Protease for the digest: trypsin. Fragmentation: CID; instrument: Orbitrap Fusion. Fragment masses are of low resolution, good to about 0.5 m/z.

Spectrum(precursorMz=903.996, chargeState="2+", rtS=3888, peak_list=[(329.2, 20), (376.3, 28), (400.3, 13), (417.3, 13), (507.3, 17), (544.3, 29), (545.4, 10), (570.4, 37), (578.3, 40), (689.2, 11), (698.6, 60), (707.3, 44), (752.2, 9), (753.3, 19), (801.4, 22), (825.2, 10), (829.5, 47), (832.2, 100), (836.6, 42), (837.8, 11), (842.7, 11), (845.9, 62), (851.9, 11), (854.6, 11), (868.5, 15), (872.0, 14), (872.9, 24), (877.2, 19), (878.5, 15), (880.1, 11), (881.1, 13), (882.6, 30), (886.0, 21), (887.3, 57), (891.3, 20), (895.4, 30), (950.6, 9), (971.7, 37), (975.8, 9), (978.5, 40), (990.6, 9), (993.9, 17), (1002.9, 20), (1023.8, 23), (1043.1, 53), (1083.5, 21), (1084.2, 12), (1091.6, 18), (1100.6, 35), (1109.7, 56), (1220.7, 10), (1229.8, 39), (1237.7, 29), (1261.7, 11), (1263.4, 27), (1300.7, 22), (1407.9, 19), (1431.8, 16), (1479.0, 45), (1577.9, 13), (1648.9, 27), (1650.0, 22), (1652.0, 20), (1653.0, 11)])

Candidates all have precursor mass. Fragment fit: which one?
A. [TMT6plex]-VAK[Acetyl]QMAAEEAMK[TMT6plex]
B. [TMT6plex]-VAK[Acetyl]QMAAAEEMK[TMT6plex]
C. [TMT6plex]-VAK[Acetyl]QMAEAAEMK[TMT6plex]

Answer: A
b and y ions matched in the spectrum: 20 for A, 17 for B and 16 for C.

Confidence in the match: very high, 99%
What each peak is:
- 698.6: b4
- 1109.7: y8
- 829.5: b5
- 1479.0: y11
- 707.3: y4
- 836.6: y5
- 978.5: y7
- 578.3: y3
- 1229.8: b9
- 971.7: b7
- 570.4: b3
- 1100.6: b8
- 882.6: b6-H2O
- 895.4: precursor-H2O^2+
- 1237.7: y9
- 376.3: y1
- 801.4: a5
- 1300.7: b10
- 1083.5: b8-NH3
- 329.2: b1
- 1407.9: y10
- 1091.6: y8-H2O
- 507.3: y2
- 1431.8: b11
- 400.3: b2
- 837.8: y5 13C
- 1220.7: y9-NH3